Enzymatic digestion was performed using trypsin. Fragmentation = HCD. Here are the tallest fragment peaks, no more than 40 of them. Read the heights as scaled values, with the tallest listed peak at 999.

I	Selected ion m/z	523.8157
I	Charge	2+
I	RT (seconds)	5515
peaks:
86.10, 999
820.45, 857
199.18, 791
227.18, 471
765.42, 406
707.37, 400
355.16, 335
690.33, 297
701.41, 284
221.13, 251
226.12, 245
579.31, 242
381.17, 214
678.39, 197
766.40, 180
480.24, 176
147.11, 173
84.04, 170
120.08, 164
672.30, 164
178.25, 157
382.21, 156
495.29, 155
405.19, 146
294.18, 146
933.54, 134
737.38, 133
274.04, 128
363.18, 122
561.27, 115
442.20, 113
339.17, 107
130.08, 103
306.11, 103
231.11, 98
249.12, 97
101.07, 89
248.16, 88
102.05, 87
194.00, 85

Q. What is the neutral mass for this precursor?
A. 1045.617 Da, calculated as (m/z − 1.00728) × 2.

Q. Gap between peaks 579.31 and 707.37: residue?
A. Delta = 128.06; match: glutamine (Q) (residue mass 128.06).

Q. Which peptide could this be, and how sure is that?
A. LLIQVGEFK
Posterior probability: 0.99
Could also be: -

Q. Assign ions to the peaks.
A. 84.04: imm(E-H2O), 86.10: imm(L/I), 101.07: imm(Q), 102.05: imm(E), 120.08: imm(F), 130.08: y1-NH3, 147.11: y1, 199.18: a2, 227.18: b2, 294.18: y2, 480.24: y4, 579.31: y5, 707.37: y6, 820.45: y7, 933.54: y8